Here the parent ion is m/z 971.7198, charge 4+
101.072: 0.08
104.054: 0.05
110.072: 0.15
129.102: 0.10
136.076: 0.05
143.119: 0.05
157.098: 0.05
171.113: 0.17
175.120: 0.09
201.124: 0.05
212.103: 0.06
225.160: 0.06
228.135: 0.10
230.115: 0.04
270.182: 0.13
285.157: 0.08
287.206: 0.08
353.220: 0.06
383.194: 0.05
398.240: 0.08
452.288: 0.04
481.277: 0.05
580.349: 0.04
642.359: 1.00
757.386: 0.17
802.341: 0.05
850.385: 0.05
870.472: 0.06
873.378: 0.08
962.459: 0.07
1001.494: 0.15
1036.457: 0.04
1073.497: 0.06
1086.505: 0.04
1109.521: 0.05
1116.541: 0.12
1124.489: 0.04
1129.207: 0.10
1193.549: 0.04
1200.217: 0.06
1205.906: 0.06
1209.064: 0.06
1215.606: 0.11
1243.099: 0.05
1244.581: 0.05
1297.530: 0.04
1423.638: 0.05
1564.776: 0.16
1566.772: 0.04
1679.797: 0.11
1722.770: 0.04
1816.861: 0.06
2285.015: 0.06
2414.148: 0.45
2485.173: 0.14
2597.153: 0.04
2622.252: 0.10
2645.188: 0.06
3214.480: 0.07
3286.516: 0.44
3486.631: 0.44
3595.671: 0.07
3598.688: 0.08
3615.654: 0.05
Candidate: LGVQTVAVDSYEHAPAMQVAHN[Deamidated]SYVVDMLDPEQIR
Probability: 98%
PTMs: deamidation on N22 | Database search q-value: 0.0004 | Protein match: Formate-dependent phosphoribosylglycinamide formyltransferase (purT, P39771) | Protein positions: 26-60 | Neutral mass: 3882.850 Da
Peak identities: [(101.072, "imm. Q"), (104.054, "imm. M"), (110.072, "imm. H"), (129.102, "internal-GV-CO"), (136.076, "imm. Y"), (143.119, "a2"), (157.098, "internal-GV"), (171.113, "b2"), (175.120, "y1"), (201.124, "internal-TV"), (212.103, "internal-QT-H2O"), (228.135, "internal-VQ"), (230.115, "internal-QT"), (270.182, "b3"), (285.157, "internal-GVQ"), (398.240, "b4"), (481.277, "b5-H2O"), (580.349, "b6-H2O"), (642.359, "y5"), (757.386, "y6"), (870.472, "y7"), (1116.541, "y9"), (1129.207, "y30+++"), (1215.606, "y10"), (1243.099, "y22++"), (1564.776, "y13"), (1679.797, "y14"), (1816.861, "y15"), (2414.148, "y21"), (2485.173, "y22"), (2622.252, "y23"), (3286.516, "y29"), (3486.631, "y31")]

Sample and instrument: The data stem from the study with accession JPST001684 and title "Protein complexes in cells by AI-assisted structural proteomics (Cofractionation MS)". Biological source: Bacillus subtilis subsp. subtilis str. 168. Conditions of this sample: strain: 168. Digestion was done with trypsin. The mass spectrometer was Q Exactive.